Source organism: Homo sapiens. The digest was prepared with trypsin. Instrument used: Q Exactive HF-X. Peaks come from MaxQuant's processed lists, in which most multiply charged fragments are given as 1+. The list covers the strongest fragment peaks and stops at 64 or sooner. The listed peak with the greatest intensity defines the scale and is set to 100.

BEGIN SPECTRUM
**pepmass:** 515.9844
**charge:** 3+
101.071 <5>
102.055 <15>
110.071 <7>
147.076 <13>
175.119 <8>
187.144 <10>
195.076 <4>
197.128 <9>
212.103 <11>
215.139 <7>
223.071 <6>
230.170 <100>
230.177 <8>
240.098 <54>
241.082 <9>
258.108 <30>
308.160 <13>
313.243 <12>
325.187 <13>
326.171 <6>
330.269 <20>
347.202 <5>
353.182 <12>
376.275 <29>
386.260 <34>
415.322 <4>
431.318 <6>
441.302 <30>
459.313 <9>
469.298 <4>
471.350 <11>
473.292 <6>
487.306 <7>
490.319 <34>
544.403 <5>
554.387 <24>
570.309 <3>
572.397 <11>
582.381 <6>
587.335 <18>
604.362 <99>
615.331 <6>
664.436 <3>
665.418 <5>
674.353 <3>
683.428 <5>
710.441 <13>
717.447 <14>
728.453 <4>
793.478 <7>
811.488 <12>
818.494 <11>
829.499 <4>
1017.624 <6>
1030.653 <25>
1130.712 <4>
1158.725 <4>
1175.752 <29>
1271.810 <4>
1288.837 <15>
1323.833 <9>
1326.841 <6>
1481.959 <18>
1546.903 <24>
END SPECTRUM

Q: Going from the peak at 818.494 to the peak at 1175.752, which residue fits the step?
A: The gap equals 357.258 and corresponds to lysine (K) with a TMT 6/10/11-plex tag, which has a residue mass of 357.258.

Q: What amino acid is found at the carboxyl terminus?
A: Lysine, i.e. K.

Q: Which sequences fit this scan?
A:
#1 EQIK(tmt)TLNNK(tmt) [99%]

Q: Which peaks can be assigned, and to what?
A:
- imm Q, 101.071
- a1, 102.055
- int. TL-CO, 187.144
- int. TL-H2O, 197.128
- int. TL, 215.139
- tag ion, 230.170
- b2-H2O, 240.098
- b2-NH3, 241.082
- b2, 258.108
- b3-H2O, 353.182
- y1, 376.275
- int. K(tmt)T-CO, 431.318
- int. K(tmt)T-H2O, 441.302
- int. K(tmt)T, 459.313
- int. IK(tmt), 471.350
- y2-NH3, 473.292
- y2, 490.319
- int. IK(tmt)T-H2O, 554.387
- int. IK(tmt)T, 572.397
- y3-NH3, 587.335
- y3, 604.362
- b4-H2O, 710.441
- y4, 717.447
- b4, 728.453
- b5-H2O, 811.488
- y5, 818.494
- b5, 829.499
- y6-NH3, 1158.725
- y6, 1175.752
- y7-NH3, 1271.810
- y7, 1288.837

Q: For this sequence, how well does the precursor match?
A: With a calculated m/z of 515.9837, the error comes to +1.4 ppm.

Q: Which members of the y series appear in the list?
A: y1, y2, y3, y4, y5, y6 and y7.